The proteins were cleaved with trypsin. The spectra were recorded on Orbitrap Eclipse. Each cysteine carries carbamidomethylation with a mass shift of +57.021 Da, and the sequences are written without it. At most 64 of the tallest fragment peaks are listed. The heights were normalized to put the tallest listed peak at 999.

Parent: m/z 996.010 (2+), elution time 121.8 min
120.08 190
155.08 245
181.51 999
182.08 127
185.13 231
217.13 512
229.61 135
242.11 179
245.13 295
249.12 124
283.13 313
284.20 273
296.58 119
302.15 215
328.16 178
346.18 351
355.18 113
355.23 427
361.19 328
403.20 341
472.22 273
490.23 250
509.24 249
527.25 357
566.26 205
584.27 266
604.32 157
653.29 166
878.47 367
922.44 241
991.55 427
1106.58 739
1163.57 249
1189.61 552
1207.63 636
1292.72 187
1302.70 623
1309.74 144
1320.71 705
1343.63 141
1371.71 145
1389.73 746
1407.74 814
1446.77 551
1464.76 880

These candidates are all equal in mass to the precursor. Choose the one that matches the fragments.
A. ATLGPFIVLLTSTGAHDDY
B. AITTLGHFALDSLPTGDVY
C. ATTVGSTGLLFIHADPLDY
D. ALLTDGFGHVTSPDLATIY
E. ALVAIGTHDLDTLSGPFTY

The peptide is ALVAIGTHDLDTLSGPFTY (E). Number of matched b and y ions: 1 for A, 2 for B, 1 for C, 2 for D and 15 for E.

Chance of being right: 99%
Fragment ions: immonium F = 120.08; int GP = 155.08; y1 = 182.08; b2 = 185.13; int PF-CO = 217.13; int SGP = 242.11; int PF = 245.13; int FT = 249.12; y2 = 283.13; b3 = 284.20; int GPF = 302.15; int PFT-H2O = 328.16; int PFT = 346.18; b4 = 355.23; int GPFT = 403.20; y4-H2O = 509.24; y4 = 527.25; y5-H2O = 566.26; y5 = 584.27; b12²⁺ = 604.32; y6-H2O = 653.29; b9 = 878.47; b10 = 991.55; b11 = 1106.58; b12-H2O = 1189.61; b12 = 1207.63; a13 = 1292.72; b13-H2O = 1302.70; b13 = 1320.71; b14-H2O = 1389.73; b14 = 1407.74; b15-H2O = 1446.77; b15 = 1464.76